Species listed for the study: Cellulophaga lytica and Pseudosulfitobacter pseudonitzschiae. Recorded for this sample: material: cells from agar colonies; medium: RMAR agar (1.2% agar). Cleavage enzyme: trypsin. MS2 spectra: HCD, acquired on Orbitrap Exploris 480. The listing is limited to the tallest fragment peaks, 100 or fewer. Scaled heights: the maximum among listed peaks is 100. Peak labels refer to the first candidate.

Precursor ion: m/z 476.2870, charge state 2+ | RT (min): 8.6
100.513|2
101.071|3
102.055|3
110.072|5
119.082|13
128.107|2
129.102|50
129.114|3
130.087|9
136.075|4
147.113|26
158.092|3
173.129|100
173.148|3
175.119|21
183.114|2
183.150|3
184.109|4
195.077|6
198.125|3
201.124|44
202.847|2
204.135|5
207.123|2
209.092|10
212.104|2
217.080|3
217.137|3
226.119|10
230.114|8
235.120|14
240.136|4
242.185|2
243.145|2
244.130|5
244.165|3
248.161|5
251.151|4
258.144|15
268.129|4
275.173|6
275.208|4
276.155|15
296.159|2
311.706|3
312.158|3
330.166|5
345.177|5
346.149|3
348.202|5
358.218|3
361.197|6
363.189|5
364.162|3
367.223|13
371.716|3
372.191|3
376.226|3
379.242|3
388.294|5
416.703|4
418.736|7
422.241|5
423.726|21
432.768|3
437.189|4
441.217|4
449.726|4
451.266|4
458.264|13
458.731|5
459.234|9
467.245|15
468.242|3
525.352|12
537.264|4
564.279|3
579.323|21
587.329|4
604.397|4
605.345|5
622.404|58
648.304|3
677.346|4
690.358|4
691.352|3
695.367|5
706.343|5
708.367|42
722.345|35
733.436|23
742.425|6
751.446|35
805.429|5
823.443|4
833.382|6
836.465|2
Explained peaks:
147.113 → y1 +K
275.208 → y2 +K
388.294 → y3 +L
525.352 → y4 +H
622.404 → y5 +P
311.706 → y5 2+
751.446 → y6 +E
376.226 → y6 2+
432.768 → y7 2+ +I
201.124 → b2 +SI
330.166 → b3 +E
564.279 → b5 +PH
129.102 → y1-H2O
130.087 → y1-NH3
733.436 → y6-H2O
367.223 → y6-H2O 2+
183.114 → b2-H2O
312.158 → b3-H2O
173.129 → a2
346.149 → int(EPH-H2O)
348.202 → int(PHL)
364.162 → int(EPH)
102.055 → E immonium
110.072 → H immonium
ID: SIEPHLKK (prob. 99%)
PTMs: none
Calculated monoisotopic mass: 950.5549 Da
Error: +4.8 ppm
Intensity explained: 46%
Bonds covered: 7 of 7
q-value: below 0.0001
Protein: Shikimate dehydrogenase substrate binding domain protein (Celly_0285, F0RH82)
Protein positions: 115-122
Neutral mass: 950.559 Da
Stretches of unproven order: none
Probably mixed in: NKEQYIR (2+), giving y1 175.119, b2 243.145, b3 372.191, y3 451.266, y4 579.323, y5 708.367, y6 836.465